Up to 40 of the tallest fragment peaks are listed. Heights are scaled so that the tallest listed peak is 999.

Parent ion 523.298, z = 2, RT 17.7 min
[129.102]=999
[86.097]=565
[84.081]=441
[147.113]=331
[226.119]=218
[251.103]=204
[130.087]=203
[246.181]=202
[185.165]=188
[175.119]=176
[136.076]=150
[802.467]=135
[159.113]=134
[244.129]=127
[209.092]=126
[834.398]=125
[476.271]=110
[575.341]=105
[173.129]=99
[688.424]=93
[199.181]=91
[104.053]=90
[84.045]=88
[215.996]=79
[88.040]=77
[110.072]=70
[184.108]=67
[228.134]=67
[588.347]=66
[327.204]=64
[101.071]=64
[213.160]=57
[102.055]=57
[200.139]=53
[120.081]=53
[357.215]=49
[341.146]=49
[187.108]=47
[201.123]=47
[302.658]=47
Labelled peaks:
| m/z | ion |
|---|---|
| 147.113 | y1 |
| 246.181 | y2 |
| 476.271 | y4 |
| 575.341 | y5 |
| 688.424 | y6 |
| 802.467 | y7 |
| 244.129 | b2 |
| 129.102 | y1-H2O |
| 130.087 | y1-NH3 |
| 357.215 | y3-H2O |
| 226.119 | b2-H2O |
| 341.146 | b3-NH3 |
| 88.040 | a1 |
| 327.204 | NLV internal |
| 84.045 | E-H2O immonium |
| 84.081 | K-NH3 immonium |
| 86.097 | L/I immonium |
| 102.055 | E immonium |
Possible peptides:
1. DKNLVTEVK (99%)
Monoisotopic mass: 1044.5815 Da
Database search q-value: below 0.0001
Protein: Cathepsin L-like proteinase (EmCLP2, Q0WYD7)
Residues: 131-139
Taxon: Echinococcus multilocularis
Stretches of unproven order: D1-K2, T6-E7

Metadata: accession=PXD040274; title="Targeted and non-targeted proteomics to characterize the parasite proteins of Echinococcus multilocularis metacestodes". This one is from Echinococcus multilocularis. The study characterises the proteome of in vitro grown Echinococcus multilocularis metacestodes, comparing vesicle tissue, vesicle fluid and conditioned culture medium, plus vesicle fluid from infected mice, and uses targeted proteomics to follow uptake of HA-tagged antigen B subunits. Protein cleavage by trypsin. The experiment used HCD for fragmentation.